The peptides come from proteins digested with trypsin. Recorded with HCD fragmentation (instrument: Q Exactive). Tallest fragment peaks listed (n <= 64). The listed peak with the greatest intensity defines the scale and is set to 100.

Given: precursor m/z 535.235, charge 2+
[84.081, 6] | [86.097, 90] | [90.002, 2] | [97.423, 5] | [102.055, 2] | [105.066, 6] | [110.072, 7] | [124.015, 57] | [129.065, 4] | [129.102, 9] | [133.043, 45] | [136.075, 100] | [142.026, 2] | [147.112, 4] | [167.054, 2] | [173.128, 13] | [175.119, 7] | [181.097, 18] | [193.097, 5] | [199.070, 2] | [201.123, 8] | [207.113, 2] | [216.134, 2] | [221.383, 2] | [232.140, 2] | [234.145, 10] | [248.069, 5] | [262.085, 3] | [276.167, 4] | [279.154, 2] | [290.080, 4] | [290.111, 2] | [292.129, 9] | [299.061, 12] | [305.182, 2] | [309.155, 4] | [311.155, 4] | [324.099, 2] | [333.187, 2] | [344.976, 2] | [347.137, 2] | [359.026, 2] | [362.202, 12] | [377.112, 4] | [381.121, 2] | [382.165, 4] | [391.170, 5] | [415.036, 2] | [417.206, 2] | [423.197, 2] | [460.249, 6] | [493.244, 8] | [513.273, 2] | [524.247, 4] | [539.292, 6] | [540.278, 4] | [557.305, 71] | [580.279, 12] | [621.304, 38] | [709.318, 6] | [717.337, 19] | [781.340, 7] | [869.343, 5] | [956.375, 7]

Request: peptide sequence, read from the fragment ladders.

The 2+ precursor at m/z 535.235 corresponds to a neutral mass of 1068.455 Da.

Reading from the C-terminal end, the y series starts at water plus a proton (19.018):
y1 147.112: +128.094 = K
y2 234.145: +87.033 = S
y3 305.182: +71.037 = A
y4 362.202: +57.020 = G
y5 493.244: +131.042 = M
y6 580.279: +87.035 = S
y7 709.318: +129.039 = E
y8 869.343: +160.025 = C(+57.02)
y9 956.375: +87.032 = S
Step from the last y ion to MH+: 113.09 = L/I

The peptide ISC(cam)ESMGASK is the match, with a theoretical mass of 1068.458 Da. Telling L from I takes more than these masses.

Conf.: 0.99
Matched peaks:
147.112	y1
234.145	y2
305.182	y3
362.202	y4
493.244	y5
580.279	y6
709.318	y7
869.343	y8
956.375	y9
201.123	b2
129.102	y1-H2O
216.134	y2-H2O
173.128	a2
347.137	int(SMGA)
377.112	int(SC(cam)E)
84.081	imm K-NH3
86.097	imm L/I
102.055	imm E
133.043	imm C(cam)